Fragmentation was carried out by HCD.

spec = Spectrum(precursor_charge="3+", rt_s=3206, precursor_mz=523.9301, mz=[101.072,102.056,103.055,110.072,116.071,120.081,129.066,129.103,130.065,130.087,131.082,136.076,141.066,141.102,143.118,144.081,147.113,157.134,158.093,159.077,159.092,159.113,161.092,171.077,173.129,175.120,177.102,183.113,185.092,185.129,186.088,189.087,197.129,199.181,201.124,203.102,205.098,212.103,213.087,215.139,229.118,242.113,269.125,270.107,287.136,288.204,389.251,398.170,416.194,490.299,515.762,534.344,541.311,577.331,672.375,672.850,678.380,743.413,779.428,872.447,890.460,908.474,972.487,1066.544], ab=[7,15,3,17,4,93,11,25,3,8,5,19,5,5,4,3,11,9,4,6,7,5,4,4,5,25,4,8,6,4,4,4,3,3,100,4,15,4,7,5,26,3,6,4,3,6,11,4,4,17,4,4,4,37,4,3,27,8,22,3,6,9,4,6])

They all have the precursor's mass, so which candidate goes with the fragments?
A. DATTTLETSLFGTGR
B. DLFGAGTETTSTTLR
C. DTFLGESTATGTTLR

B: DLFGAGTETTSTTLR. How many b and y ions does each candidate match? 1 for A, 10 for B and 4 for C.

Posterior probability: 99%
Ion assignments: 175.120 is y1; 288.204 is y2; 389.251 is y3; 490.299 is y4; 577.331 is y5; 678.380 is y6; 779.428 is y7; 908.474 is y8; 1066.544 is y10; 229.118 is b2; 158.093 is y1-NH3; 890.460 is y8-H2O; 201.124 is a2; 101.072 is internal GA-CO; 129.066 is internal GA; 131.082 is internal GT-CO; 141.066 is internal GT-H2O; 159.077 is internal GT; 161.092 is internal TS-CO; 171.077 is internal TS-H2O; 177.102 is internal FG-CO; 185.092 is internal TT-H2O; 186.088 is internal GAG; 189.087 is internal TS; 197.129 is internal TL-H2O; 203.102 is internal TT; 205.098 is internal FG; 215.139 is internal TL; 287.136 is internal GAGT; 102.056 is immonium E; 120.081 is immonium F